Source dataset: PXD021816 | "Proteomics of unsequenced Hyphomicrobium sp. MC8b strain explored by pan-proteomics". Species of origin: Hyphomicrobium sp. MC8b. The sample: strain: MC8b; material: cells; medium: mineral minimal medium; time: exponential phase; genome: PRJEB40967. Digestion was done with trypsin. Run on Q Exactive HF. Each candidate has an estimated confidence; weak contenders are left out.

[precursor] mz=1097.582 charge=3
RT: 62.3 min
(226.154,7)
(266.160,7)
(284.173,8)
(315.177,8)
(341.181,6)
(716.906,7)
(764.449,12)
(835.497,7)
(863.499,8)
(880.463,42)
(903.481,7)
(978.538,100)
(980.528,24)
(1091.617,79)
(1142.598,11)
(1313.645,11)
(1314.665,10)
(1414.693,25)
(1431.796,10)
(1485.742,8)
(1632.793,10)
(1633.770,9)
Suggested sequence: TGRPGPVVVDIPKDVQFATGNYVGPSNIQHK (0.90)
Modifications: none
Backbone bonds with an ion: 13 of 30
Precursor neutral mass: 3289.724 Da
Residues whose order the peaks leave open: T1-R3, P4-V8, P12-D14, V15-Q16, G20-N21, Y22-V23, G24-Q29, H30-K31
Peaks accounted for:
| m/z | ion |
|---|---|
| 226.154 | internal PK |
| 266.160 | y2-H2O |
| 284.173 | y2 |
| 315.177 | b3 |
| 341.181 | internal PKD |
| 764.449 | b8 |
| 863.499 | b9 |
| 880.463 | y8 |
| 903.481 | b17^2 |
| 978.538 | b10 |
| 980.528 | b19-H2O^2 |
| 1091.617 | b11 |
| 1142.598 | y10 |
| 1313.645 | y12 |
| 1414.693 | y13 |
| 1431.796 | b14 |
| 1485.742 | y14 |
| 1632.793 | y15 |